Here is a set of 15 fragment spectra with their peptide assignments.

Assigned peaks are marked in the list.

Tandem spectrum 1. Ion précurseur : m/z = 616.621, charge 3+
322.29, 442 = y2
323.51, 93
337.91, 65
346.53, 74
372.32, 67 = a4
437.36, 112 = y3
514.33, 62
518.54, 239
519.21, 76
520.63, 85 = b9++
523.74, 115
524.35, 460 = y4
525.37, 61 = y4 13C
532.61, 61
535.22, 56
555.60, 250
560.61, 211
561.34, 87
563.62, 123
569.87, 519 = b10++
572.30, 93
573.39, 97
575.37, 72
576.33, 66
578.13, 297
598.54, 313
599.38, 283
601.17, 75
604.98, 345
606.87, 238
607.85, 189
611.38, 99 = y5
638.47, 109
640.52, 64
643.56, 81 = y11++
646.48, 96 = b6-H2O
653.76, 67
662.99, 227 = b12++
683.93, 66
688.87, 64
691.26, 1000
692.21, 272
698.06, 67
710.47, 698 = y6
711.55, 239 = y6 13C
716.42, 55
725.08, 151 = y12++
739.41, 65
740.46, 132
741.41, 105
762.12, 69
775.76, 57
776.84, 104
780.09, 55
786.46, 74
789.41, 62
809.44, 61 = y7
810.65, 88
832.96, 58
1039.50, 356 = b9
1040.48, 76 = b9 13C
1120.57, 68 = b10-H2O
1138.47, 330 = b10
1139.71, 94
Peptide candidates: {"GTLQYTEDMVVSSDFR": 0.99}

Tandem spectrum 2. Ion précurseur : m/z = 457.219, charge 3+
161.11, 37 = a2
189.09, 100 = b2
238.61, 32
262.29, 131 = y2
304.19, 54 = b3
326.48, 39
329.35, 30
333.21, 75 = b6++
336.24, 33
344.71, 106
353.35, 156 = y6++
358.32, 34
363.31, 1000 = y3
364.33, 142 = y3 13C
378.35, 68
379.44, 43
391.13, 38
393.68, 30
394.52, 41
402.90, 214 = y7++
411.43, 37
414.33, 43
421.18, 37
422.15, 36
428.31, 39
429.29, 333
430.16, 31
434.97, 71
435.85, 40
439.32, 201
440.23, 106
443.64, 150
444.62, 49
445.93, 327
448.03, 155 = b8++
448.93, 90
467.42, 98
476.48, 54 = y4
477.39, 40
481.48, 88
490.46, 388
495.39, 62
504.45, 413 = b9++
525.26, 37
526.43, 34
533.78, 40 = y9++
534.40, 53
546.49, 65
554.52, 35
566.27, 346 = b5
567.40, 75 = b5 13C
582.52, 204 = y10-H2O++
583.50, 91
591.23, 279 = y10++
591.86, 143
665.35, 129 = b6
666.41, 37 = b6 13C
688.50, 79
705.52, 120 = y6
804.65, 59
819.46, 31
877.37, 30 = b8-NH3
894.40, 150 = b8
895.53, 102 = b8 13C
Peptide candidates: {"GMDYVVDNITSR": 0.99}

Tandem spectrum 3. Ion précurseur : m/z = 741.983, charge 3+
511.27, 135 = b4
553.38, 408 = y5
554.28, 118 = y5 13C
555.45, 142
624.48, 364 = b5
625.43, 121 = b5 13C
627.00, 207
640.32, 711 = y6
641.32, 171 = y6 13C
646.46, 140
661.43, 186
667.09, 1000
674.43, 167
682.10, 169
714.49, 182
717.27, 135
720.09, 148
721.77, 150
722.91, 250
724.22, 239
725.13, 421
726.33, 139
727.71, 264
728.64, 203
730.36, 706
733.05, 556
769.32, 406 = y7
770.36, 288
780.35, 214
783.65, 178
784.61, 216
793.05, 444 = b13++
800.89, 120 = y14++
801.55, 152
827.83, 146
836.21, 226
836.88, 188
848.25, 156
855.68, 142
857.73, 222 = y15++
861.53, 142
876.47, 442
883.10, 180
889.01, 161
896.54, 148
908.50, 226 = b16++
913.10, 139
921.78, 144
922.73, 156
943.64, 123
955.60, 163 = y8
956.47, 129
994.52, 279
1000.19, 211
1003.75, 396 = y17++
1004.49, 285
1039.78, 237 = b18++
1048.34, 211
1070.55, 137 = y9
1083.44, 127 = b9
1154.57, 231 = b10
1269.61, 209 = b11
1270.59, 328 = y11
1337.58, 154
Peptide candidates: {"AFYEINSEEADWESGSDFK": 0.99}

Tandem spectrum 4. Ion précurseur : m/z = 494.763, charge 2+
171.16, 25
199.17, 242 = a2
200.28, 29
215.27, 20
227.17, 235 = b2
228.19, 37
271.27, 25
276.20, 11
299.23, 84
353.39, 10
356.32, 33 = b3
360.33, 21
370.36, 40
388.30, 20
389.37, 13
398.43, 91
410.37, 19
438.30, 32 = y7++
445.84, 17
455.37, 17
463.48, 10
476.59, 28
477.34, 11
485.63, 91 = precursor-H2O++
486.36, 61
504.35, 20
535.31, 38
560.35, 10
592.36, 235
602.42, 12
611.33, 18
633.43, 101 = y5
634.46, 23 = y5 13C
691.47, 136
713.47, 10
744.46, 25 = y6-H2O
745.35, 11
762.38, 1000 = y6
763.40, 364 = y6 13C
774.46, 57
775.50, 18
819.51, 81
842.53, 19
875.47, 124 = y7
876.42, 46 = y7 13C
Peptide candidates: {"ILEEDLEK": 0.99}

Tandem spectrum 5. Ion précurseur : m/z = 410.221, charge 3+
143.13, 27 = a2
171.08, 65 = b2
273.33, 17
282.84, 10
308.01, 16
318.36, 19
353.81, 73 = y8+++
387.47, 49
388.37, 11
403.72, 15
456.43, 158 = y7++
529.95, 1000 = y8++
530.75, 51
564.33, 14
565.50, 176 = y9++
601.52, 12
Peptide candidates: {"VAFPLHPEYR": 0.90}

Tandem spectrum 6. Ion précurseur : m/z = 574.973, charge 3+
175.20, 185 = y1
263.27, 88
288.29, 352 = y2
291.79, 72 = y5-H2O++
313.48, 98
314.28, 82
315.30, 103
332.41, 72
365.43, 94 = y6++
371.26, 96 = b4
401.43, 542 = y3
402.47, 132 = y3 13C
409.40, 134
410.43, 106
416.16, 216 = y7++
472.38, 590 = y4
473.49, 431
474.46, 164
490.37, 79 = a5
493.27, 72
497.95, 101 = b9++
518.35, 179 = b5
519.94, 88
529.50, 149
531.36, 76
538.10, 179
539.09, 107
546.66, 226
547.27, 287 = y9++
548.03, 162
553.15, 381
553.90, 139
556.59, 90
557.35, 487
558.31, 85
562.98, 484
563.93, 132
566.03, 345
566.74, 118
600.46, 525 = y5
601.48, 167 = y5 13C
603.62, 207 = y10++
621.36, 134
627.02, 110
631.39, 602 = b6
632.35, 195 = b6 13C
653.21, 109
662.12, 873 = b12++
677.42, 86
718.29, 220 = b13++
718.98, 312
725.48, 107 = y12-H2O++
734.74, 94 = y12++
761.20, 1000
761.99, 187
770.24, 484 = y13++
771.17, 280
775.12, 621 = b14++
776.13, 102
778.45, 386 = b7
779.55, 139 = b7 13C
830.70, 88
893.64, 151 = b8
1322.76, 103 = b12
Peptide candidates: {"ALADFLFDTEQAIIR": 0.99}

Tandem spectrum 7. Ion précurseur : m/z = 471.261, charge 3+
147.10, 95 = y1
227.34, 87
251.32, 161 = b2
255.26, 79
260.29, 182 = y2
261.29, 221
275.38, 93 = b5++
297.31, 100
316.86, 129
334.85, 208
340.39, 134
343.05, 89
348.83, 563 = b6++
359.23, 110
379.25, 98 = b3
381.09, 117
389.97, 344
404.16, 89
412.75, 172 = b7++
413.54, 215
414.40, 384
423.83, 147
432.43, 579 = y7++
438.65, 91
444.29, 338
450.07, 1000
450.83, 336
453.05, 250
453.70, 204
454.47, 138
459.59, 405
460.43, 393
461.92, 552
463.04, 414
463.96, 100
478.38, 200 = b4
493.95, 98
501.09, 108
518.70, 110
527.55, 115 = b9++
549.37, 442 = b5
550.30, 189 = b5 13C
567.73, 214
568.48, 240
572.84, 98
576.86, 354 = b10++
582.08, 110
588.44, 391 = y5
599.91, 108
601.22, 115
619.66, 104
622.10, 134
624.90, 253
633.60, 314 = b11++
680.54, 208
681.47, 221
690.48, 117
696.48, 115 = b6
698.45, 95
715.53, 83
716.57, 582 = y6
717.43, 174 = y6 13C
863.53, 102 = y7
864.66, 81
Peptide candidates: {"IHQVAM(+15.99)QQTVLK": 0.99}

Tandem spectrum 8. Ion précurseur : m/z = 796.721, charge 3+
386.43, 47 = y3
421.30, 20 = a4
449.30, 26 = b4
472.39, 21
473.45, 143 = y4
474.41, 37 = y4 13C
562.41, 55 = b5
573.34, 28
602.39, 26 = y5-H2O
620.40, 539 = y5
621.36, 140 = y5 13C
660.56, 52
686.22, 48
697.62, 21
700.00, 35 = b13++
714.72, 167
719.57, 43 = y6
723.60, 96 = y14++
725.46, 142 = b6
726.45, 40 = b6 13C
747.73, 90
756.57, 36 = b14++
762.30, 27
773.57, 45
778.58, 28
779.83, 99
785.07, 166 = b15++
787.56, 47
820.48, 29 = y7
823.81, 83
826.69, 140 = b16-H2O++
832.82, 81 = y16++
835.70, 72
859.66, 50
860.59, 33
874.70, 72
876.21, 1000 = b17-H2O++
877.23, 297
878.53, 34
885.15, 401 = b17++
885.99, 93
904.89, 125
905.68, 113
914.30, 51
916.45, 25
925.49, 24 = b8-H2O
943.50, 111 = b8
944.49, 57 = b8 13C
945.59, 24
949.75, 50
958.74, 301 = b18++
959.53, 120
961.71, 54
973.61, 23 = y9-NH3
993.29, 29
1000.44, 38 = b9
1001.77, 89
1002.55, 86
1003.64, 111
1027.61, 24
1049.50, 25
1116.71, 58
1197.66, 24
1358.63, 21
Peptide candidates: {"IGDYLYSMGPVDSLGTVFSPNR": 0.99}

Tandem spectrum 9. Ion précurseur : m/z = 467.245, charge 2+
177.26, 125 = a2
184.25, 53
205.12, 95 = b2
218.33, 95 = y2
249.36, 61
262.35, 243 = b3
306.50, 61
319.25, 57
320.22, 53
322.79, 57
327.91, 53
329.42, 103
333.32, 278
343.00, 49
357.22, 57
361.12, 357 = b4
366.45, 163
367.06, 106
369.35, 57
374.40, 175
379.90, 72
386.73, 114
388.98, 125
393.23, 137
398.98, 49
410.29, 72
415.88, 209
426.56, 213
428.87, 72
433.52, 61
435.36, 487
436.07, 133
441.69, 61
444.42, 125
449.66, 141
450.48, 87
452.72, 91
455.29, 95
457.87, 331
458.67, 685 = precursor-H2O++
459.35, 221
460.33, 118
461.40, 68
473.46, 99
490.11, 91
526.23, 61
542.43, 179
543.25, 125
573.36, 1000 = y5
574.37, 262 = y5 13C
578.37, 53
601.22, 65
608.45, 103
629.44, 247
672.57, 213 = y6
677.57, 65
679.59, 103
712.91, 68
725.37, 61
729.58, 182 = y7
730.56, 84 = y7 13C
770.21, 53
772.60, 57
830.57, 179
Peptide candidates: {"M(+15.99)GGVINQAK": 0.95}

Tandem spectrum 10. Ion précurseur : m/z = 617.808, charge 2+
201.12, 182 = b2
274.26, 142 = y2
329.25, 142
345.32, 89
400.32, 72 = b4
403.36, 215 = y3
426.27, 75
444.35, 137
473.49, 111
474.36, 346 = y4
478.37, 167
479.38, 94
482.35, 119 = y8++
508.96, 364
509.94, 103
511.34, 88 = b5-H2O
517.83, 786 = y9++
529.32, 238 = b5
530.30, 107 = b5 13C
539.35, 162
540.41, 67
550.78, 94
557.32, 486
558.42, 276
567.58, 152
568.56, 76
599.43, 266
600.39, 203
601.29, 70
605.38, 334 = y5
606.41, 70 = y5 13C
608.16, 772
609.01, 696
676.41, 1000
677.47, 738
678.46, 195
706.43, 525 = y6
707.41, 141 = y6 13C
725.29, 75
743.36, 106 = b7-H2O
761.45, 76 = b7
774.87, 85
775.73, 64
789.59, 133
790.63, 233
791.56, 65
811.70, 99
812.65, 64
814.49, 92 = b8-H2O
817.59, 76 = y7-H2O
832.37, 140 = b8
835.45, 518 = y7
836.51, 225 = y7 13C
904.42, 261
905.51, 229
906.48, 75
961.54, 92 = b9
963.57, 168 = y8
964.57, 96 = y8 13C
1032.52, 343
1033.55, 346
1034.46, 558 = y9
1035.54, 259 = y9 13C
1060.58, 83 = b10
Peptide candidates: {"SIAQETMAEVR": 0.99}

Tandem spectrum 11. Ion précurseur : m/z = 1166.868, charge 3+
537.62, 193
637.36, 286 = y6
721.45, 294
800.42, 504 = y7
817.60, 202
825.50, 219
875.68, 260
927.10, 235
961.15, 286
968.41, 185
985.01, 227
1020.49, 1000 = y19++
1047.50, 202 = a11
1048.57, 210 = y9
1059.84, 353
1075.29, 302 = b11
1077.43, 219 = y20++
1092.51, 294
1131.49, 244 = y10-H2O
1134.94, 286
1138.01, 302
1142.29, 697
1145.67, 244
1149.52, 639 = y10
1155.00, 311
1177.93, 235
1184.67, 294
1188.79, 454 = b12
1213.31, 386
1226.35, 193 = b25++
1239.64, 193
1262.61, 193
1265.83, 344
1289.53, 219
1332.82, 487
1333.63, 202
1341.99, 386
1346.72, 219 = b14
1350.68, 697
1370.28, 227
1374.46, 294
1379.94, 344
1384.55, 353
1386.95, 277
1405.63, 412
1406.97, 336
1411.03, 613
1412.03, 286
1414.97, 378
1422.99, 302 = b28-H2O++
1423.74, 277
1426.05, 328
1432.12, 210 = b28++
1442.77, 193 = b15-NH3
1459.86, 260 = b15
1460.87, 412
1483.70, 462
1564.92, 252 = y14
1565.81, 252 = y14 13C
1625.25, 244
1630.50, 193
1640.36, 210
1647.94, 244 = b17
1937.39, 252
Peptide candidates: {"TIAENTSTGAELGTLSTTDADANDTFTYTSSNTK": 0.90}

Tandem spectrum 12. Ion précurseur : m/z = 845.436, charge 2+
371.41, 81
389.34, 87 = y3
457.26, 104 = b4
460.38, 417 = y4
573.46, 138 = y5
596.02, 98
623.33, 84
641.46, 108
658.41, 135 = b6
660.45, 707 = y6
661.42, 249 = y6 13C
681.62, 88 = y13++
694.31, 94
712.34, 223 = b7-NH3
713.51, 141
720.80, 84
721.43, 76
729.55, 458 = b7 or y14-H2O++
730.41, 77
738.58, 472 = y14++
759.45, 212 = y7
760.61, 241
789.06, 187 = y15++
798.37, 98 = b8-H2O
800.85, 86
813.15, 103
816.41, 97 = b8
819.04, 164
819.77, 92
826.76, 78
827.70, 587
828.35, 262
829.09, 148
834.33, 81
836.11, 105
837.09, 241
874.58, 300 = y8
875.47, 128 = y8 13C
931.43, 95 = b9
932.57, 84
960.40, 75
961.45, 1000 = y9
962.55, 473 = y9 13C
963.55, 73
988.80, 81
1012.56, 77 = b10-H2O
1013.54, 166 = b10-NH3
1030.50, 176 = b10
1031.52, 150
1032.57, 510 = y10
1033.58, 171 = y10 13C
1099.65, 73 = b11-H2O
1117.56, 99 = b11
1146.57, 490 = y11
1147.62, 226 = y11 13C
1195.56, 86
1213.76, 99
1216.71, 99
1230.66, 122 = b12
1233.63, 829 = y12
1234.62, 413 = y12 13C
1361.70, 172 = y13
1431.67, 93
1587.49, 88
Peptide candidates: {"ITNQSNASDVSIAEIK": 0.99}

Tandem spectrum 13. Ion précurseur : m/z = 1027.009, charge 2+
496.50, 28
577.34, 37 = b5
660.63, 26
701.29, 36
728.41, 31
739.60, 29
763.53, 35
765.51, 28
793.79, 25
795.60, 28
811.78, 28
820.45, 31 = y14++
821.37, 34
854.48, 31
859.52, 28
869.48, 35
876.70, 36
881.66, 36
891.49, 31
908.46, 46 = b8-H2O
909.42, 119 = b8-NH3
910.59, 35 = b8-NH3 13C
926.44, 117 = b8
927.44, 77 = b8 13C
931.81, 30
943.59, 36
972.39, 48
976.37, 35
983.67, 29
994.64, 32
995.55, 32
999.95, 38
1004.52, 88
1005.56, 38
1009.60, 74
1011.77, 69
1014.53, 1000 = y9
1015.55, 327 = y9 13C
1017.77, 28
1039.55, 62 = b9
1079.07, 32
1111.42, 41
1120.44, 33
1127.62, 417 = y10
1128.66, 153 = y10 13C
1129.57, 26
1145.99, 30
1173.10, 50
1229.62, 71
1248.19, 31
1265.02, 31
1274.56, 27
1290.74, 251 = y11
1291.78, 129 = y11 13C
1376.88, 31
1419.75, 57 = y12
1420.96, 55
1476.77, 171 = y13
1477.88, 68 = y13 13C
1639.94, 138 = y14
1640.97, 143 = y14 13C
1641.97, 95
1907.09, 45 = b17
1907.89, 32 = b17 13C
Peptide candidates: {"ANDIYGEYLPQETLDAIK": 0.99}

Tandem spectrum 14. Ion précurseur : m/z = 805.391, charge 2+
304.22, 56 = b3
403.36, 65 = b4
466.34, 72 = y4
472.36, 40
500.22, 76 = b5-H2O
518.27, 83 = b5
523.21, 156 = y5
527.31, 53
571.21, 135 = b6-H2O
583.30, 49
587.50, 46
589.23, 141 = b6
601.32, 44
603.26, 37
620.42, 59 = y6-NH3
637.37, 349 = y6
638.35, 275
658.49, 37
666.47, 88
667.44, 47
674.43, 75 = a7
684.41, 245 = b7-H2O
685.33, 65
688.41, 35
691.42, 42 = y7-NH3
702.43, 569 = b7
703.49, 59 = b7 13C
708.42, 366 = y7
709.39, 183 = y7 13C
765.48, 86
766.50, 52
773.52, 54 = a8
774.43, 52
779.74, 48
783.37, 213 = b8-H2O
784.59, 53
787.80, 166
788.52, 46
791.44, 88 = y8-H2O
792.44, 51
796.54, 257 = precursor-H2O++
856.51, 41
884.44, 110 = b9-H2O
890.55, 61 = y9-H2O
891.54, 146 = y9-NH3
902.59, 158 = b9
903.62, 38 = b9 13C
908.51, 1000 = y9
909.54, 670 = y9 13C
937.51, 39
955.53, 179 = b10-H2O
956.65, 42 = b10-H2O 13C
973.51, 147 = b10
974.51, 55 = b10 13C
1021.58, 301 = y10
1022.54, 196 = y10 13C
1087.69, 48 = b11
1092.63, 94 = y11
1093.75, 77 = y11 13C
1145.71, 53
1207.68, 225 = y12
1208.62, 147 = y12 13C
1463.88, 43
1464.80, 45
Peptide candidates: {"TSDVDAIVTANGSMTK": 0.99}

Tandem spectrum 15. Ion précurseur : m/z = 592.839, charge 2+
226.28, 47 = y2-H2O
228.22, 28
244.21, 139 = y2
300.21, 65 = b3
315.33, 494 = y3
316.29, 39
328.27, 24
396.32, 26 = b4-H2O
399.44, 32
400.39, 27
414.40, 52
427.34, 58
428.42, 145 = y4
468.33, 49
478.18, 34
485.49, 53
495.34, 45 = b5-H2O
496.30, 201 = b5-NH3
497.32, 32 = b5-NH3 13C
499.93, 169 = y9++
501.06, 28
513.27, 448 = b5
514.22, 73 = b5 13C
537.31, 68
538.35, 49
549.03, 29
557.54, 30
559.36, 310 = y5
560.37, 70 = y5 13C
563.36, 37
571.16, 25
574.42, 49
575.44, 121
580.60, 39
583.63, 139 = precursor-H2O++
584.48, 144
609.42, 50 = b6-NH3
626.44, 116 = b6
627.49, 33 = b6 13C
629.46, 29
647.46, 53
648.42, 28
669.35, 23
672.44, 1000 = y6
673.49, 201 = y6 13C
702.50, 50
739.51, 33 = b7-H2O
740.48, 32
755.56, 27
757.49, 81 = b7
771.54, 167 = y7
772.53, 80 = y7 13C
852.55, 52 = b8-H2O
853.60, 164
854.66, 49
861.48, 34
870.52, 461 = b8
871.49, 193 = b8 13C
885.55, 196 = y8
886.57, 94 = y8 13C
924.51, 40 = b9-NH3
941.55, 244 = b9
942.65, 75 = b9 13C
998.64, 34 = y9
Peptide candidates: {"ADLNVIMIAPK": 0.99}

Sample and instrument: Species in the dataset: Bathymodiolus thermophilus and Bathymodiolus azoricus. Experimental condition: material: gill tissue. Cleavage enzyme: trypsin. Fragment tolerance: 0.5 m/z.